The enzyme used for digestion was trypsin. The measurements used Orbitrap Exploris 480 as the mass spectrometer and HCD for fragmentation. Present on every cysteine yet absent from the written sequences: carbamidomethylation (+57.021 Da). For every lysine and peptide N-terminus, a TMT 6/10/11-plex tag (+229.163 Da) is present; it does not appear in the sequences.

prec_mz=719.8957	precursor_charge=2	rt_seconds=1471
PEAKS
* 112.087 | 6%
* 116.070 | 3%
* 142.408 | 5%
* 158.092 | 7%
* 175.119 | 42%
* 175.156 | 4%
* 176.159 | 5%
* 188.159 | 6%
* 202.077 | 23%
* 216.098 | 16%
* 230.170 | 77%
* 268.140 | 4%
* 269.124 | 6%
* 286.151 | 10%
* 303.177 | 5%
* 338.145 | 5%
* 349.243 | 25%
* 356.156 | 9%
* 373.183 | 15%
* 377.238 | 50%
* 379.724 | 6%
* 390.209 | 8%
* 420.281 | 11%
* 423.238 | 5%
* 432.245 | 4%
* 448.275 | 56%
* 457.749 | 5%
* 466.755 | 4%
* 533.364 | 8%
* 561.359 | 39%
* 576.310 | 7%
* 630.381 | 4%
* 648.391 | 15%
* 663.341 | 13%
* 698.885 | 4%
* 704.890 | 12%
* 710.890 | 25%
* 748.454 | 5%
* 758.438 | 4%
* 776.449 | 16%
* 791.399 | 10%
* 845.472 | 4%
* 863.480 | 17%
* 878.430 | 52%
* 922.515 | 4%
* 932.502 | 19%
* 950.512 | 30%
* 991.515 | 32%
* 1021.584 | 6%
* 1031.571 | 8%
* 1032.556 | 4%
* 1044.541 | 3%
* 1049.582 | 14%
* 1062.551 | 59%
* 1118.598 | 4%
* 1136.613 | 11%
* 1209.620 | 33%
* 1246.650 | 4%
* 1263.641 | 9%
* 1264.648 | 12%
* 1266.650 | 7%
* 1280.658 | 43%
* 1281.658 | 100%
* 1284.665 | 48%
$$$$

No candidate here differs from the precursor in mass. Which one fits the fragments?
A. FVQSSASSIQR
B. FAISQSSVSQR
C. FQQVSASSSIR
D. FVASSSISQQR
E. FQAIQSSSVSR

FAISQSSVSQR, choice B. b and y ions matched to peaks: 6 for A, 18 for B, 4 for C, 6 for D and 5 for E.

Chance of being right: 99%
Assigned peaks:
mz,ion
230.170,tag ion
1062.551,y10
448.275,b2
878.430,y8
377.238,b1
175.119,y1
561.359,b3
991.515,y9
950.512,b7
710.890,precursor-H2O++
349.243,a1
932.502,b7-H2O
863.480,b6
216.098,SQ internal
776.449,b5
648.391,b4
373.183,y3-NH3
1049.582,b8
663.341,y6
420.281,a2
1136.613,b9
791.399,y7
286.151,y2-NH3
1031.571,b8-H2O
533.364,a3
390.209,y3
158.092,y1-NH3
576.310,y5
1021.584,a8
112.087,R-NH3 immonium
303.177,y2
748.454,a5
758.438,b5-H2O
922.515,a7
845.472,b6-H2O
1118.598,b9-H2O
1246.650,b10-H2O
630.381,b4-H2O
1032.556,b8-NH3
1044.541,y10-H2O